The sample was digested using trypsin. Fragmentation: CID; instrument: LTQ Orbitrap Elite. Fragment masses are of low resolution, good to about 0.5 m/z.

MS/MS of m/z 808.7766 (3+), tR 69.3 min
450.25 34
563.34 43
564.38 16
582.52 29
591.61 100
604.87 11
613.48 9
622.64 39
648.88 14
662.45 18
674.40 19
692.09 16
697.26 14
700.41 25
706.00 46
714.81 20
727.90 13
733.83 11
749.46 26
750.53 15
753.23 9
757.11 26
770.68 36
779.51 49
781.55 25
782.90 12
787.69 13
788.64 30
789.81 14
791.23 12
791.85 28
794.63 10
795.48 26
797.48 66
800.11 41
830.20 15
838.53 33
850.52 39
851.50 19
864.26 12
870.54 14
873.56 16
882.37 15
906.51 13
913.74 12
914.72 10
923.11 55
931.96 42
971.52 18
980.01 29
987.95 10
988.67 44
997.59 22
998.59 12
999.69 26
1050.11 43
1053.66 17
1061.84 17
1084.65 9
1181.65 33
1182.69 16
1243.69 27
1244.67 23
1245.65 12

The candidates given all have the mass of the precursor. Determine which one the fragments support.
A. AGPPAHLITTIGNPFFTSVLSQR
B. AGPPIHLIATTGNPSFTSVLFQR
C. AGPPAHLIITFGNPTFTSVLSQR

The peptide is AGPPIHLIATTGNPSFTSVLFQR (B).

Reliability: very high, 99%
Ions assigned: y3 450.25, y4 563.34, y4 M+1 564.38, y10^2+ 591.61, b13-H2O^2+ 613.48, b13^2+ 622.64, y5 662.45, y6 749.46, y6 M+1 750.53, b17^2+ 838.53, y7 850.52, y7 M+1 851.50, b9 870.54, b19^2+ 931.96, b10 971.52, y8 997.59, y8 M+1 998.59, b21^2+ 1061.84, y9 1084.65, y10 1181.65, y10 M+1 1182.69, b13 1243.69, b13 M+1 1244.67